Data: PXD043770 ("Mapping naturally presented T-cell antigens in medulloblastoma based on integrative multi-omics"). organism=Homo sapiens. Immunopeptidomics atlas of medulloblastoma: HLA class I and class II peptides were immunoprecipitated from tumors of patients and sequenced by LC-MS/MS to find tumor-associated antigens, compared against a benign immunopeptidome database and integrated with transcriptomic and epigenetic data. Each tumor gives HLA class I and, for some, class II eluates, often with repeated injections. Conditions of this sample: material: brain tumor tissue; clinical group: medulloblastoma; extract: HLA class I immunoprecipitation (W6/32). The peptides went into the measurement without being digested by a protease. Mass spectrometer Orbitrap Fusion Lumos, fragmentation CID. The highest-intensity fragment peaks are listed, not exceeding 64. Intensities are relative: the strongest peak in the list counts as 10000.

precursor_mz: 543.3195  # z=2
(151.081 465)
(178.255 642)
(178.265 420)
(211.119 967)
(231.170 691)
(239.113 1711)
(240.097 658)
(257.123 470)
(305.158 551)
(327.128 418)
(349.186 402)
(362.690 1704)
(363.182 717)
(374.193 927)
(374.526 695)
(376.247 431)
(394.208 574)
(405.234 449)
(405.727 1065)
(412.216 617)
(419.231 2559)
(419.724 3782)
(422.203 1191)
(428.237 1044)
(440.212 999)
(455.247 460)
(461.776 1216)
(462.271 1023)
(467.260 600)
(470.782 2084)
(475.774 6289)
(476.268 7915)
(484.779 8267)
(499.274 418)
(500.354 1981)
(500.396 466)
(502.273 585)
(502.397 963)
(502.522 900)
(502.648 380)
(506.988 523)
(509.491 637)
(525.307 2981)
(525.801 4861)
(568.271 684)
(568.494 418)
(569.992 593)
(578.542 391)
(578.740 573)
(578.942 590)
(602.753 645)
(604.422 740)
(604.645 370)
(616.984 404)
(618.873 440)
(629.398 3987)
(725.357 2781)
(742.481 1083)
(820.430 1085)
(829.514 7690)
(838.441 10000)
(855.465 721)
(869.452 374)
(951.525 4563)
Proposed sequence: QQSIERLLV (prob. 0.99)
Share of listed intensity explained: 67%
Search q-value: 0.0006
Source protein: NHP2-like protein 1 (SNU13, P55769)
Location: 120-128
Peak identities: y(2)+ (231.170) | b(2)-H2O+ (239.113) | b(2)-NH3+ (240.097) | b(2)+ (257.123) | b(3)-NH3+ (327.128) | b(6)-H2O++ (362.690) | b(6)-NH3++ (363.182) | b(7)-H2O++ (419.231) | b(7)-NH3++ (419.724) | b(7)++ (428.237) | b(4)-NH3+ (440.212) | b(8)-H2O++ (475.774) | b(8)-NH3++ (476.268) | b(8)++ (484.779) | y(4)+ (500.354) | b(5)-H2O+ (568.271) | y(5)+ (629.398) | b(6)-NH3+ (725.357) | y(6)+ (742.481) | y(7)+ (829.514) | b(7)-NH3+ (838.441) | b(7)+ (855.465) | b(8)-NH3+ (951.525)